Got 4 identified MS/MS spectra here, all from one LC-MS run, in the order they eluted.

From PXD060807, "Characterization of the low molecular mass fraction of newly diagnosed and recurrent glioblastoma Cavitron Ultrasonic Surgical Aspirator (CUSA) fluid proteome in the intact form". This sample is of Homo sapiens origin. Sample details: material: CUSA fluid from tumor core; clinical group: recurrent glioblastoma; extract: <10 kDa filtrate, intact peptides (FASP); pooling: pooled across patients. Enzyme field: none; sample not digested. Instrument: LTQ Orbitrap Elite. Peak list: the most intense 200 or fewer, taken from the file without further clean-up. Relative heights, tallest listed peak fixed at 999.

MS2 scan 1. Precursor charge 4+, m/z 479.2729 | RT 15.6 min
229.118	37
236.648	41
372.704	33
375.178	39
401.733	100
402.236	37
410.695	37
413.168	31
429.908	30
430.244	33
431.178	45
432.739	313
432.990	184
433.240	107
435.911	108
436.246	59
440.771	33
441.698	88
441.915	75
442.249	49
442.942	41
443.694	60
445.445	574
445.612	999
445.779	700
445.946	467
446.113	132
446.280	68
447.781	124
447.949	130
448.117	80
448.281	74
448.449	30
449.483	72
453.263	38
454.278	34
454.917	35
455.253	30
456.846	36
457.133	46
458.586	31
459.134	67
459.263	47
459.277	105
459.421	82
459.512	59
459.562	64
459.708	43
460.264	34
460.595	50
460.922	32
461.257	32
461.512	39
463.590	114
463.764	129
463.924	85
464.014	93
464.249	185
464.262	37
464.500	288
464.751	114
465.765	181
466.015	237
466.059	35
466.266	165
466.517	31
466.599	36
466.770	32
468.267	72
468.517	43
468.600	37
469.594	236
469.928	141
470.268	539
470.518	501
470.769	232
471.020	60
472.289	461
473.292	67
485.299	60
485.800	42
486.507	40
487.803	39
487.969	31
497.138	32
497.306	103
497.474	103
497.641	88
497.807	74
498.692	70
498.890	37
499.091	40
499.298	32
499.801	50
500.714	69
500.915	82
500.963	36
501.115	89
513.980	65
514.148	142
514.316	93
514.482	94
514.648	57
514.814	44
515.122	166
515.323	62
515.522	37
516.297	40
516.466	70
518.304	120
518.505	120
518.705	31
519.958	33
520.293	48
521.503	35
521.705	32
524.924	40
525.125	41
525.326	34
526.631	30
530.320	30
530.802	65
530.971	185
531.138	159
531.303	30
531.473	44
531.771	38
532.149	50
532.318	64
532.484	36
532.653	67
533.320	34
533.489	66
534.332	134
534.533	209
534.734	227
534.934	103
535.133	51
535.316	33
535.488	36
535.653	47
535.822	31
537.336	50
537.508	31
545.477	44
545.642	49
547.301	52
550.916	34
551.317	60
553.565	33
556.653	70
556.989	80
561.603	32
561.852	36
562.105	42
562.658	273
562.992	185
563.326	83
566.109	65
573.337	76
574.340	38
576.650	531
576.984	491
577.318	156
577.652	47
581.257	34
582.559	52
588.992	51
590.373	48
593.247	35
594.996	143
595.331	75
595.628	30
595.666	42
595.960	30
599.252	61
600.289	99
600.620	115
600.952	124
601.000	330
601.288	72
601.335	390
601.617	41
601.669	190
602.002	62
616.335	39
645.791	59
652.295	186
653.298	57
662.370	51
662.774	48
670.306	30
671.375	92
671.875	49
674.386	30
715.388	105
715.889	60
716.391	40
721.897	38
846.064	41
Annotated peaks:
ion	m/z
y4+	472.289
y4++	236.648
y5+	573.337
y6+	674.386
y12++	616.335
y14++	715.388
y15+++	519.958
y16+++	562.658
y17+++	601.000
b2+	229.118
b13++	671.375
b14++	721.897
y4-H2O+	454.278
y9-H2O++	464.249
b13-H2O++	662.370
y9-H2O++ iso1	464.751
y4+ iso1	473.292
y15+++ iso1	520.293
y16+++ iso1	562.992
y16+++ iso2	563.326
y5+ iso1	574.340
y17+++ iso1	601.335
y17+++ iso2	601.669
y17+++ iso3	602.002
b13++ iso1	671.875
y14++ iso1	715.889
y14++ iso2	716.391
Proposed sequence: IDKKPTSAKPSSTTPRLS
P(correct): 90%
Modified residues: none
Error: +2.2 ppm
Matched intensity: 16%
Cleavages seen: 8 of 17
Residues the ladder does not order: P5-T6, S7-S12, P15-S18

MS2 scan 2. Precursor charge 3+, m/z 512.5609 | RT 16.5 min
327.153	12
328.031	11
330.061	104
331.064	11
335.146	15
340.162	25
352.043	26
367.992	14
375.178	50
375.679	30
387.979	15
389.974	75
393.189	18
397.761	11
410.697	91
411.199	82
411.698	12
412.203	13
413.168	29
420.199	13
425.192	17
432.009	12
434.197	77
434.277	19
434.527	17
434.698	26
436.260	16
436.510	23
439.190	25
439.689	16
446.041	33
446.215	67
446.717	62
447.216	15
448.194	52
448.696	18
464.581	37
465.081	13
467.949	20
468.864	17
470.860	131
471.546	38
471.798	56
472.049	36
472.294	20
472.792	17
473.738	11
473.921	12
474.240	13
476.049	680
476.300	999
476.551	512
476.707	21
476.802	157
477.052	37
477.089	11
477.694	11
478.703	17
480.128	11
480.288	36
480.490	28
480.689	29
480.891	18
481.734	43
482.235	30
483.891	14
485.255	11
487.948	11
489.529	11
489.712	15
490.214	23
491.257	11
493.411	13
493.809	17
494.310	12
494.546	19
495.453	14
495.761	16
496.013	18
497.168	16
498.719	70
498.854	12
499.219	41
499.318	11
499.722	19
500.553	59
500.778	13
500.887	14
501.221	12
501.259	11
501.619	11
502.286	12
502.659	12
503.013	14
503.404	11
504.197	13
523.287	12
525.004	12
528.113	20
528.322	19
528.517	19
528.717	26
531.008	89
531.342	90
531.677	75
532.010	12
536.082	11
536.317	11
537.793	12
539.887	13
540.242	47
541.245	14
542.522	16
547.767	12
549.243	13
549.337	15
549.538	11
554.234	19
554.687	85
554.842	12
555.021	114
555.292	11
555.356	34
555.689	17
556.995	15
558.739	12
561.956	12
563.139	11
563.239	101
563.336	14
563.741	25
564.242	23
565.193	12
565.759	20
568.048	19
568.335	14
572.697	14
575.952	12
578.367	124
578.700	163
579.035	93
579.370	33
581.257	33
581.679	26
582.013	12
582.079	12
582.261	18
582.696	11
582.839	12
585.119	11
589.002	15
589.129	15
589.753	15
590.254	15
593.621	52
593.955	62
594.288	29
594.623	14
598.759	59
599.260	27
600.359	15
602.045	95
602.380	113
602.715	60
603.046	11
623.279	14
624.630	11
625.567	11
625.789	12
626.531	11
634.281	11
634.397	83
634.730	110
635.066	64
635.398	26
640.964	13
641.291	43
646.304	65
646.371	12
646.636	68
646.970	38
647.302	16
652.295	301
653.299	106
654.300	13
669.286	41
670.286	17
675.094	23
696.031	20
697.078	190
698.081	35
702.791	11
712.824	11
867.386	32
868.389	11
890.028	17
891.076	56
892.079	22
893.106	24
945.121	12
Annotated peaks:
ion	m/z
y3+	340.162
y5+	540.242
y6+	669.286
y6++	335.146
y8++	448.194
b6+	641.291
b8+	867.386
b8++	434.197
b9++	498.719
b10++	563.239
b11++	598.759
y4-H2O+	393.189
y8-H2O++	439.190
y13-H2O++	702.791
b6-H2O+	623.279
b8-H2O++	425.192
b9-H2O++	489.712
b10-H2O++	554.234
b11-H2O++	589.753
b8++ iso1	434.698
y8-H2O++ iso1	439.689
y8++ iso1	448.696
b9++ iso1	499.219
b9++ iso2	499.722
y5+ iso1	541.245
b10++ iso1	563.741
b10++ iso2	564.242
b11-H2O++ iso1	590.254
b11++ iso1	599.260
y6+ iso1	670.286
b8+ iso1	868.389
Proposed sequence: LSEHSSPEEEASPH
P(correct): 90%
Modified residues: none
Error: +4.7 ppm
Matched intensity: 11%
Cleavages seen: 5 of 13
Residues the ladder does not order: L1-S6, P7-E8, S12-H14

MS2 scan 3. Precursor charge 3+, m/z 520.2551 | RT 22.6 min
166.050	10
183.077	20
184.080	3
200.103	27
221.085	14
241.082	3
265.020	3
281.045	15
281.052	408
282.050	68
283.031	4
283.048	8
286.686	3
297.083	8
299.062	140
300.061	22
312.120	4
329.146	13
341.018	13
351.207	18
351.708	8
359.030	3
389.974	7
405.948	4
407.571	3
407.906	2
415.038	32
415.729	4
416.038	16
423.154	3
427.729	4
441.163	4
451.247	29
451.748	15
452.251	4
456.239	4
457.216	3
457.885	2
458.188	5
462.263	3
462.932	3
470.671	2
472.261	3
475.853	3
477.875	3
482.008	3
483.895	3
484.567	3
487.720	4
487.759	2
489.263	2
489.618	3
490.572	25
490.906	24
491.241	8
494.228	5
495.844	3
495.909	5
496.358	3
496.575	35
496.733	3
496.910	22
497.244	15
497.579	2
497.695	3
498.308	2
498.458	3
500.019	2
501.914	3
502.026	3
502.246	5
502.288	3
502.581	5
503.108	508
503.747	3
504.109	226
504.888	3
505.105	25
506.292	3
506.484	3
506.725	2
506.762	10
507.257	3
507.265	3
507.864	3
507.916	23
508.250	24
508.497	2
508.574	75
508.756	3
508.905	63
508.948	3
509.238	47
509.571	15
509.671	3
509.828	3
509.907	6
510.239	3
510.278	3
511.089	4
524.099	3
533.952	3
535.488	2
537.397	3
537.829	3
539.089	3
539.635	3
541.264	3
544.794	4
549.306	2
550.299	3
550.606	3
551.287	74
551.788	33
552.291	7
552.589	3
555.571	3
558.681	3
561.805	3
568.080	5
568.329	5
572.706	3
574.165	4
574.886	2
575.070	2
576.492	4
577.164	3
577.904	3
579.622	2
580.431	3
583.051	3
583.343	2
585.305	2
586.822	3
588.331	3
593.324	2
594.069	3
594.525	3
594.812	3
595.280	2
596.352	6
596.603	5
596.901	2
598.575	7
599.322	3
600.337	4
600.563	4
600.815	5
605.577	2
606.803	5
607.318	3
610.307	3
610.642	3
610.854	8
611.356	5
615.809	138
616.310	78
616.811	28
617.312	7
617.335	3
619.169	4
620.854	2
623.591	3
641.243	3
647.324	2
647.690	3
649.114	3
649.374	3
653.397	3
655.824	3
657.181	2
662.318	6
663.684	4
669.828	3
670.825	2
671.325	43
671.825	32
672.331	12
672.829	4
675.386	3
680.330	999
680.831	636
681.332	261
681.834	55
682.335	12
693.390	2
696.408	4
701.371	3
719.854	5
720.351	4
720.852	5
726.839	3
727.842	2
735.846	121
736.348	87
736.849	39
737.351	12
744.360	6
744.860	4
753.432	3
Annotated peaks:
ion	m/z
y4++	286.686
y5++	351.207
y6++	415.729
y7++	451.247
y9++	551.287
y10++	615.809
y11++	680.330
y12++	744.360
y12+++	496.575
b2+	200.103
b3+	329.146
b4+	458.188
y8-H2O++	506.762
y8-NH3++	507.257
y10-H2O++	606.803
y11-H2O++	671.325
y12-NH3++	735.846
b2-NH3+	183.077
b3-NH3+	312.120
b4-NH3+	441.163
b6-NH3+	641.243
b2-NH3+ iso1	184.080
y5++ iso1	351.708
y7++ iso1	451.748
y7++ iso2	452.251
y12+++ iso1	496.910
y12+++ iso2	497.244
y12+++ iso3	497.579
y8-H2O++ iso1	507.265
y9++ iso1	551.788
y9++ iso2	552.291
y10++ iso1	616.310
y10++ iso2	616.811
y10++ iso3	617.312
y11-H2O++ iso1	671.825
y11-H2O++ iso2	672.331
y11-H2O++ iso3	672.829
y11++ iso1	680.831
y11++ iso2	681.332
y11++ iso3	681.834
y12-NH3++ iso1	736.348
y12-NH3++ iso2	736.849
y12-NH3++ iso3	737.351
y12++ iso1	744.860
Proposed sequence: AQEEAEAEERRLQ
P(correct): 90%
Modified residues: none
Error: +3.3 ppm
Matched intensity: 57%
Cleavages seen: 8 of 12
Residues the ladder does not order: A5-E6, R10-Q13

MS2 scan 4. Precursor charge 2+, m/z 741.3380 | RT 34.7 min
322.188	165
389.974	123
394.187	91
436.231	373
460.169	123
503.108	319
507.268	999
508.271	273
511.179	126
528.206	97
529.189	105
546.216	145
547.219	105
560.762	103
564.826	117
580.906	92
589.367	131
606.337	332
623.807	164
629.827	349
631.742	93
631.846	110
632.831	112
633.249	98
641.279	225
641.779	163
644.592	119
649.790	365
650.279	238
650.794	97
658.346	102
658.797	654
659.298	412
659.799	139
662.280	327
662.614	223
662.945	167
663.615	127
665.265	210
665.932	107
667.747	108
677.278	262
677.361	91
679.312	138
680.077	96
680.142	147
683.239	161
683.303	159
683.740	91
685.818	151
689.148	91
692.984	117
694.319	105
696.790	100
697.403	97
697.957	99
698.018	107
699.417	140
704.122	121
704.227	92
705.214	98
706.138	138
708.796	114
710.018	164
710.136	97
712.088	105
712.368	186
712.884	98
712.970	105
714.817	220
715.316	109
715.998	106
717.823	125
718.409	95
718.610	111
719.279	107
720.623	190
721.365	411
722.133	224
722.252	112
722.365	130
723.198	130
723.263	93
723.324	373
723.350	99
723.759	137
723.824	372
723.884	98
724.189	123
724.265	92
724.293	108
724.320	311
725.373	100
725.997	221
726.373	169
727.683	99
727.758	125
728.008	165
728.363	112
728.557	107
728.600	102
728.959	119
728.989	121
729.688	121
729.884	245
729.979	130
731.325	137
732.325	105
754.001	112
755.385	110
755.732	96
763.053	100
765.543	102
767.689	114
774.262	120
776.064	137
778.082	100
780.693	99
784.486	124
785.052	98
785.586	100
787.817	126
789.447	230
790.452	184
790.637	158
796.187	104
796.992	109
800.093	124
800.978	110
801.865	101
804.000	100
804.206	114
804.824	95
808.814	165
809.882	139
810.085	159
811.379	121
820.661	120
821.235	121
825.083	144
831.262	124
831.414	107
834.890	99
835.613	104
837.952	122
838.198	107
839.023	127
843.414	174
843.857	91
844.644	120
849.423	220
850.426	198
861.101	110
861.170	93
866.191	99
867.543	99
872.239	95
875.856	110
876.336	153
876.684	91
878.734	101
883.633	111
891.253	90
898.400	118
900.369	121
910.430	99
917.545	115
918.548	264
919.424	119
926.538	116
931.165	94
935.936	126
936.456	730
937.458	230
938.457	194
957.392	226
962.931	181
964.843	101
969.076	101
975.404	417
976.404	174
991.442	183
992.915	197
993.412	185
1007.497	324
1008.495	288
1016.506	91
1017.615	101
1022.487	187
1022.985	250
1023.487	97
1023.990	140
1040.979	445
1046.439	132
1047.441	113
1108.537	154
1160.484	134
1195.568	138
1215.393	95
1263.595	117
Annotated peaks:
ion	m/z
y2+	322.188
y3+	436.231
y4+	507.268
y5+	606.337
y6+	721.365
y7+	849.423
y8+	936.456
y9+	1007.497
y10+	1108.537
y11+	1195.568
b6+	546.216
b7+	633.249
b9+	876.336
b10+	975.404
b11+	1046.439
b12+	1160.484
b13++	658.797
y7-H2O+	831.414
y8-NH3+	919.424
b6-H2O+	528.206
b6-NH3+	529.189
b10-H2O+	957.392
b13-H2O++	649.790
b13-NH3++	650.279
y4+ iso1	508.271
b6+ iso1	547.219
b13++ iso1	659.298
b13++ iso2	659.799
y6+ iso1	722.365
y7+ iso1	850.426
y8+ iso1	937.458
y8+ iso2	938.457
b10+ iso1	976.404
y9+ iso1	1008.495
b11+ iso1	1047.441
Proposed sequence: GNDSTASQDVANRF
P(correct): 99%
Modified residues: none
Error: +4.9 ppm
Matched intensity: 29%
Cleavages seen: 11 of 13
Residues the ladder does not order: G1-D3